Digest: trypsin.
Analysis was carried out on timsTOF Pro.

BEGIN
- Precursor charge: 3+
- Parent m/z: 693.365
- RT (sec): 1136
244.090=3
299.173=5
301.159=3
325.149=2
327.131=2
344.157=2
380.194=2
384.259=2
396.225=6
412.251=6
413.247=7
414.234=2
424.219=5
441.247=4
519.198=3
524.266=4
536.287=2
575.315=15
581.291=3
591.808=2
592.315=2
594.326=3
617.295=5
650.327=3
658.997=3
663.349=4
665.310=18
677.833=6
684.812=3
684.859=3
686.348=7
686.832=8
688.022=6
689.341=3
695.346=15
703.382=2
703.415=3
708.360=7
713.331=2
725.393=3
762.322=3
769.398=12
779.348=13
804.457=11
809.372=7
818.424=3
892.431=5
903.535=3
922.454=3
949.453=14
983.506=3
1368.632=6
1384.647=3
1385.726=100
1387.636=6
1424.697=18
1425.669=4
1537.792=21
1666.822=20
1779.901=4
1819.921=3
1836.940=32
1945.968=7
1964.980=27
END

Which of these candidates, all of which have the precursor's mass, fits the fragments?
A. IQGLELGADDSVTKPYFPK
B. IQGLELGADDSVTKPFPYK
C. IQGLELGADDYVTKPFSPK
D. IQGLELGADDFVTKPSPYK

C
Matched b and y ion counts: 9 for A, 9 for B, 13 for C and 9 for D.

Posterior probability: 99%
Interpreted peaks: 575.315 (y5), 703.415 (y6 +K), 804.457 (y7 +T), 903.535 (y8 +V), 1424.697 (y13), 1537.792 (y14 +L), 769.398 (y14(2+)), 1666.822 (y15 +E), 1779.901 (y16 +L), 1836.940 (y17 +G), 1964.980 (y18 +Q), 299.173 (b3 +IQG), 412.251 (b4 +L), 1819.921 (y17-17), 524.266 (b5-17), 384.259 (a4), 244.090 (int. GAD)